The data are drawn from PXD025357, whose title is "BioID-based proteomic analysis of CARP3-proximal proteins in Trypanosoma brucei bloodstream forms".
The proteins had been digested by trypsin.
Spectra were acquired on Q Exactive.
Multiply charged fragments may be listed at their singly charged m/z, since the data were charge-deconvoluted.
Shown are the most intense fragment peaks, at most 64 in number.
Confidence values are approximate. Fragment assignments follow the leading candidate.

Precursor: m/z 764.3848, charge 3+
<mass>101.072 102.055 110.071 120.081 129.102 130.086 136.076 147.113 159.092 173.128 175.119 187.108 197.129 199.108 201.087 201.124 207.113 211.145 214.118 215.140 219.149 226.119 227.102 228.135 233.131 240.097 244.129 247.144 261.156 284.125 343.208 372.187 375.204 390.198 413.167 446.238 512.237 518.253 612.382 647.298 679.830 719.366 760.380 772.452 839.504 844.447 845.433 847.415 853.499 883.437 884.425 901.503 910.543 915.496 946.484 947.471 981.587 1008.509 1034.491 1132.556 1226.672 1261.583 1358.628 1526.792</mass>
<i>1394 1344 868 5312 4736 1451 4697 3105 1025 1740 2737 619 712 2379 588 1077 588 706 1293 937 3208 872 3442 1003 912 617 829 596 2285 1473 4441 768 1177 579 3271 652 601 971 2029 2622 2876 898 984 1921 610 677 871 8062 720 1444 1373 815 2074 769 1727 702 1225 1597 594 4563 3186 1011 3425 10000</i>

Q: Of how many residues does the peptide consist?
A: Length: 21 residues.

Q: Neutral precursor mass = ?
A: Using (m/z − 1.00728) × 3, the mass is 2290.133 Da.

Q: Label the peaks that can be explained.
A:
101.07,Q immonium
102.06,E immonium
120.08,F immonium
129.10,y1-H2O
130.09,y1-NH3
147.11,y1
219.15,a2
244.13,y2-NH3
247.14,b2
261.16,y2
284.13,internal-PEG
372.19,y3-H2O
375.20,b3
390.20,y3
413.17,internal-PEGE
446.24,b4
512.24,internal-PEGEV
518.25,y4
647.30,y5
679.83,y12^2
719.37,b7
760.38,y6
847.42,y7
915.50,b9-H2O
946.48,y8
1132.56,y10
1261.58,y11
1358.63,y12

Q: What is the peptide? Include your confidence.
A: FVQATTALTPEGEVSLEQENK [0.99]

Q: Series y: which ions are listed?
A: y1, y2, y3, y4, y5, y6, y7, y8, y10, y11 and y12.

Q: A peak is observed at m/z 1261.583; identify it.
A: The peak at m/z 1261.583 comes from y11, that is, the last 11 residues (EGEVSLEQENK), charge 1+.

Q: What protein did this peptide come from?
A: Eukaryotic translation initiation factor 3 subunit E (Tb11.01.3420, Q383C1), residues 37 to 57.